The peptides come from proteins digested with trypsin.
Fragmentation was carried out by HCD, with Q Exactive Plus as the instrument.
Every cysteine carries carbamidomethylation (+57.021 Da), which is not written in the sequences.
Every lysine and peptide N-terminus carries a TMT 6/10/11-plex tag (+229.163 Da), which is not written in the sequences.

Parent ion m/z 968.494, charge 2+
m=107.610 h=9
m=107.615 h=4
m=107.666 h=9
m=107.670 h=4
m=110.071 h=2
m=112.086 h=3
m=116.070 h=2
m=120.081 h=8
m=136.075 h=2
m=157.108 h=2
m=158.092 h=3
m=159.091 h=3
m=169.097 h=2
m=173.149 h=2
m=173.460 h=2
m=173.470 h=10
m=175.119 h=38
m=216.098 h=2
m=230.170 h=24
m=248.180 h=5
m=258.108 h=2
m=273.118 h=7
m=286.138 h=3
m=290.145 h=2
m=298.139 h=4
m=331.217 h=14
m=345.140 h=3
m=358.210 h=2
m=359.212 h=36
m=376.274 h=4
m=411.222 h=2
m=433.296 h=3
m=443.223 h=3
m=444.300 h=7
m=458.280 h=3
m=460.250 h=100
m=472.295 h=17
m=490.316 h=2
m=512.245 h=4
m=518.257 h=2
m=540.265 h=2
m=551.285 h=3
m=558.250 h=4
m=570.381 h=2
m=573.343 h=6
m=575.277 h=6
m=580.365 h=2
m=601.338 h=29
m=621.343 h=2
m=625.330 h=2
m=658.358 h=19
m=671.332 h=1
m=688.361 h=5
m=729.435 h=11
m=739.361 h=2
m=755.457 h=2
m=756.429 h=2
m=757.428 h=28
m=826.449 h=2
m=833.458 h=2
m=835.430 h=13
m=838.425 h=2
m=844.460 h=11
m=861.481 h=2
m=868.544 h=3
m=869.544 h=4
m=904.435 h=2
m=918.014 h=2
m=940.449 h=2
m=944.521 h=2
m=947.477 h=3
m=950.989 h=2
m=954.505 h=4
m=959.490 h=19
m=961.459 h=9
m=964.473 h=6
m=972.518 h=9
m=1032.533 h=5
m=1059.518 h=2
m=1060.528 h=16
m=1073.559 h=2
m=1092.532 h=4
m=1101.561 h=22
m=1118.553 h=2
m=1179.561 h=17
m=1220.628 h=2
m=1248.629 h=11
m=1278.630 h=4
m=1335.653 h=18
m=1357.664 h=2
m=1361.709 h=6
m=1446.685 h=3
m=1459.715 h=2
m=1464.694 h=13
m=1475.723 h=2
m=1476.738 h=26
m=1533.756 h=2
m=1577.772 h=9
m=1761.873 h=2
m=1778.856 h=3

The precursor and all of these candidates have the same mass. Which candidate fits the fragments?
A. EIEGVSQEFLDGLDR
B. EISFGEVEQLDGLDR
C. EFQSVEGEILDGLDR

A, i.e. EIEGVSQEFLDGLDR.

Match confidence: very strong
Interpreted peaks: Imm-R-NH3 at 112.09 | Imm-F at 120.08 | y(1)-H2O+ at 157.11 | y(1)-NH3+ at 158.09 | y(1)+ at 175.12 | internal SQ at 216.10 | whole tag at 230.17 | internal QE at 258.11 | y(2)-NH3+ at 273.12 | internal EGV at 286.14 | y(2)+ at 290.15 | a(1)+ at 331.22 | internal SQE at 345.14 | b(1)+ at 359.21 | y(4)-NH3+ at 443.22 | a(2)+ at 444.30 | y(4)+ at 460.25 | b(2)+ at 472.30 | internal QEFL at 518.26 | y(5)-NH3+ at 558.25 | a(3)+ at 573.34 | y(5)+ at 575.28 | b(3)+ at 601.34 | b(4)+ at 658.36 | y(6)-NH3+ at 671.33 | y(6)+ at 688.36 | a(5)+ at 729.44 | b(5)+ at 757.43 | b(6)-H2O+ at 826.45 | y(7)+ at 835.43 | b(6)+ at 844.46 | a(7)+ at 944.52 | b(7)-H2O+ at 954.51 | precursor-H2O++ at 959.49 | y(8)+ at 964.47 | b(7)+ at 972.52 | a(8)+ at 1073.56 | y(9)+ at 1092.53 | b(8)+ at 1101.56 | y(10)+ at 1179.56 | a(9)+ at 1220.63 | b(9)+ at 1248.63 | y(11)+ at 1278.63 | y(12)+ at 1335.65 | b(10)+ at 1361.71 | y(13)-H2O+ at 1446.69 | b(11)-NH3+ at 1459.72 | y(13)+ at 1464.69 | b(11)+ at 1476.74 | b(12)+ at 1533.76 | y(14)+ at 1577.77 | b(14)+ at 1761.87